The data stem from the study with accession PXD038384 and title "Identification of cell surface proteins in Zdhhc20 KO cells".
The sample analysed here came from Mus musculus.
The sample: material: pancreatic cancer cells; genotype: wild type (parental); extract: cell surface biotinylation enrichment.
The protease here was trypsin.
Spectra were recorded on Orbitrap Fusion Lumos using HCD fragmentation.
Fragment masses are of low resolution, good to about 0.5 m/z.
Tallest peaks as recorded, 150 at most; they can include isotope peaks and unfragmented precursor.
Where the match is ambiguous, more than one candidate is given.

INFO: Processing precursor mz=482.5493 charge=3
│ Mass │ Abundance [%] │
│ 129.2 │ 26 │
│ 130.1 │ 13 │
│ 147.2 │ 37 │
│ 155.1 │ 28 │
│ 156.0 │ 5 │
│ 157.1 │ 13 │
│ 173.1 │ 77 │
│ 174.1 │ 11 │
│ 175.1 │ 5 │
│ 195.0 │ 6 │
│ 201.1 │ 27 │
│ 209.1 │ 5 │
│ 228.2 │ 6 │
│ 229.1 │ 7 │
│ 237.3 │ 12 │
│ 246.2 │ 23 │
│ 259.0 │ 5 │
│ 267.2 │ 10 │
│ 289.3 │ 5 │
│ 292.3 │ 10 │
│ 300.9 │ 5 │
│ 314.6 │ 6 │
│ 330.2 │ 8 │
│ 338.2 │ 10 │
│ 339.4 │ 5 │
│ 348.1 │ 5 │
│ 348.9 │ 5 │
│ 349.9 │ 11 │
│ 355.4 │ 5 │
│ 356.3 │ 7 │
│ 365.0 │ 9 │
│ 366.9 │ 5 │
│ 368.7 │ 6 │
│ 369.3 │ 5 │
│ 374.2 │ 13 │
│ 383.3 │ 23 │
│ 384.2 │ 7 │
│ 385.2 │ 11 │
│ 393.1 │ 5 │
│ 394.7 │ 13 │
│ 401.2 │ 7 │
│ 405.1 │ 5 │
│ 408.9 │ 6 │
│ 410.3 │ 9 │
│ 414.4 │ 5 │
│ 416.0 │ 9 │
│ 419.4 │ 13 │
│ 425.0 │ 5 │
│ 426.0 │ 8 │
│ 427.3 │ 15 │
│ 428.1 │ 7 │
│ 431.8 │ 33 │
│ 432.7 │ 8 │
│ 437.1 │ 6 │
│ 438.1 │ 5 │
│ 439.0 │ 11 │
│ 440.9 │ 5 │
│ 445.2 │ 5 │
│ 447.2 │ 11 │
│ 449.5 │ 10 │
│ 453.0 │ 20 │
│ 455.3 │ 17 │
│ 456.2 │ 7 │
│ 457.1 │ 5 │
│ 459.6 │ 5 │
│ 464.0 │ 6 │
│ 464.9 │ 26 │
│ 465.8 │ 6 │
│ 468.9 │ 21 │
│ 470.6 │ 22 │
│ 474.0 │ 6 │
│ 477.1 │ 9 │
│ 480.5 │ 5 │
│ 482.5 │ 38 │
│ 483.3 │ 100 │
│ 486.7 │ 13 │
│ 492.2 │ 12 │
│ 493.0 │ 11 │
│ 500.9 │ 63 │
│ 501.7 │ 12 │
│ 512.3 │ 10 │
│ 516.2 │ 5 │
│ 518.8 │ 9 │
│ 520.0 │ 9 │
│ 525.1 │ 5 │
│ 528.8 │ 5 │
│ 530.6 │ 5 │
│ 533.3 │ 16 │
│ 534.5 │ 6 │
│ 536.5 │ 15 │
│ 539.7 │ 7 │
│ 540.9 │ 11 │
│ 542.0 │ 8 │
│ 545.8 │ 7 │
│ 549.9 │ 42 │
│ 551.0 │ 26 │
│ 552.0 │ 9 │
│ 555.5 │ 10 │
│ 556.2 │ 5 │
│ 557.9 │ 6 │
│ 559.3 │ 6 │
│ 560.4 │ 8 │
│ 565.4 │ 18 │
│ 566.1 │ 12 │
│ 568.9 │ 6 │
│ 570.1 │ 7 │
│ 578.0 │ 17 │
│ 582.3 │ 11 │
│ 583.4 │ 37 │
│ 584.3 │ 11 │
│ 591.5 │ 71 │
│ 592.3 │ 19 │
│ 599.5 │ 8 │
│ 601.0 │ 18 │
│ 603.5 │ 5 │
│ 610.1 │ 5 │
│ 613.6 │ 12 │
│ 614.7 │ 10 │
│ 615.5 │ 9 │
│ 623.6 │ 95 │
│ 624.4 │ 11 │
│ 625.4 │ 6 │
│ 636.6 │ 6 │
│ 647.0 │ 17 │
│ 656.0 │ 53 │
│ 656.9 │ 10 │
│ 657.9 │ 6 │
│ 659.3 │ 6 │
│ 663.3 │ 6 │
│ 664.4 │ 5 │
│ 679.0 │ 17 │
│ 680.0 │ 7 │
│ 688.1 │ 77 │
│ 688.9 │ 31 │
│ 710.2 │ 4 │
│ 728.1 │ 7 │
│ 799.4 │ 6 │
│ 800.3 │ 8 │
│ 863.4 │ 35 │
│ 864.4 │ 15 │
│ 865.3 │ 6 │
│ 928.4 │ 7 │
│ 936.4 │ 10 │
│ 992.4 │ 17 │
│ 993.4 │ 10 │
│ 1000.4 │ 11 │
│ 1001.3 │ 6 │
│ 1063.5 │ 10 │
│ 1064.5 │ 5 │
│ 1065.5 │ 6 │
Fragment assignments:
mz,ion
147.2,y1 +K
246.2,y2 +V
383.3,y3 +H
512.3,y4 +E
583.4,y5 +A
349.9,y6++ +D
414.4,y7++ +E
549.9,y9++ +DR
623.6,y10++ +M(ox)
688.1,y11++ +E
201.1,b2 +AE
348.1,b3 +M(ox)
863.4,b7
1063.5,b9 +AE
601.0,b10++ +H
129.2,y1-H2O
445.2,b4-H2O
173.1,a2
384.2,y3 isotope
584.3,y5 isotope
864.4,b7 isotope
1064.5,b9 isotope
Putative IDs: {"AEM(ox)DREDAEHVK": 0.99}
Mods: oxidation on M3
Formula: C57H92N18O24S
Matched intensity: 29%
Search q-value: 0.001
Source protein: Cadherin-1 (Cdh1, P09803)
Species: Mus musculus
Measured neutral mass: 1444.626 Da
Residues whose order the peaks leave open: D4-R5